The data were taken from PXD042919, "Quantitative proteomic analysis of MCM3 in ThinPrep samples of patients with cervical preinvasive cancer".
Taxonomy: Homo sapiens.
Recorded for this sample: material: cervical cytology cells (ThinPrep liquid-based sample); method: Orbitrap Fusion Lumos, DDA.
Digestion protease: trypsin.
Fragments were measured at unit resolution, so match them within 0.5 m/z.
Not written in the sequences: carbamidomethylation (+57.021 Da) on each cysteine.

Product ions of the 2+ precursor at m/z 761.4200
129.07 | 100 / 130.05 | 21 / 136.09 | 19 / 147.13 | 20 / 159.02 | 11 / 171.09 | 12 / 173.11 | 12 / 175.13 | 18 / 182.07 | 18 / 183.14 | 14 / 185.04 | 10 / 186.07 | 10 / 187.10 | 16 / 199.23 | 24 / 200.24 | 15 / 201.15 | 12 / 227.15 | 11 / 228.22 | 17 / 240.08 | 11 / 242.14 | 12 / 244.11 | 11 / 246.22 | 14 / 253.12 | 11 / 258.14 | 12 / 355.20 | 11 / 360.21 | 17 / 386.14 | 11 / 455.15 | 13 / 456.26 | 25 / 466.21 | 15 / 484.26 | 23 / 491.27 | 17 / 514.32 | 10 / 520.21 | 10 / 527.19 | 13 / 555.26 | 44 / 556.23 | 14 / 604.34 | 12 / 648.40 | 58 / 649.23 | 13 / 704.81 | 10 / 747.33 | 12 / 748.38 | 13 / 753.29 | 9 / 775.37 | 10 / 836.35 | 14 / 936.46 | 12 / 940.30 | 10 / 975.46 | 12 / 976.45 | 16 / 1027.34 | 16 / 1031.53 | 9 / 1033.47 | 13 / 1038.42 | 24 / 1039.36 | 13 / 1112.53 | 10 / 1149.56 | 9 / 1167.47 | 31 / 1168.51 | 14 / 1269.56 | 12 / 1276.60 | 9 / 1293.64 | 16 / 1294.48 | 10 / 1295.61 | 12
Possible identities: {"LLKEYQE[Methyl]LMNVK": 0.90}
Molecular formula: C69H116N16O20S
Monoisotopic mass: 1520.8273 Da
Mass error: -1.2 ppm
Bond coverage: 9 of 11
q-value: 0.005
Precursor neutral mass: 1520.825 Da
Order not fixed by the main ion series: Y5-Q6
Peak annotations: 129.07 y1-H2O; 136.09 imm. Y; 147.13 y1; 199.23 a2; 227.15 b2; 228.22 y2-H2O; 246.22 y2; 355.20 b3; 360.21 y3; 456.26 a4; 466.21 b4-H2O; 484.26 b4; 491.27 y4; 604.34 y5; 648.40 y10++; 747.33 y6; 775.37 b6; 1031.53 b8; 1038.42 y8; 1039.36 y8 13C; 1149.56 y9-H2O; 1167.47 y9; 1168.51 y9 13C; 1276.60 b10; 1295.61 y10